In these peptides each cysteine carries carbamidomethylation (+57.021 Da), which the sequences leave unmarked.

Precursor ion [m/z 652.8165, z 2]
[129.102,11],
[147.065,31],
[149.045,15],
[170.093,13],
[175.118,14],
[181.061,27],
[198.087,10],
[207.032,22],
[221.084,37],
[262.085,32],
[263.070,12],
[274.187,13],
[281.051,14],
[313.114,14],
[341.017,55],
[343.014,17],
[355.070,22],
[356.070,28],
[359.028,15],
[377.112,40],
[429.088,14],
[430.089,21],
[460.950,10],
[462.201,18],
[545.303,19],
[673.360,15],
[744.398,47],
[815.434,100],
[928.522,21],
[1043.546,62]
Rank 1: NM(+15.99)DIAAQAAEVR [very strong]
Matched intensity: 52% | Bonds covered: 8 of 11 | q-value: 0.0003 | Neutral mass: 1303.618 Da | Residues the ladder does not order: N1-M2, A8-E10
Peaks accounted for: 175.12 is y1, 198.09 is b2-CH4SO, 262.09 is b2, 263.07 is int(M(+15.99)D), 274.19 is y2, 313.11 is b3-CH4SO, 377.11 is b3, 545.30 is y5, 673.36 is y6, 744.40 is y7, 815.43 is y8, 928.52 is y9, 1043.55 is y10

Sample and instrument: Peptides were produced with trypsin as the protease. Mass spectrometer: Orbitrap Astral.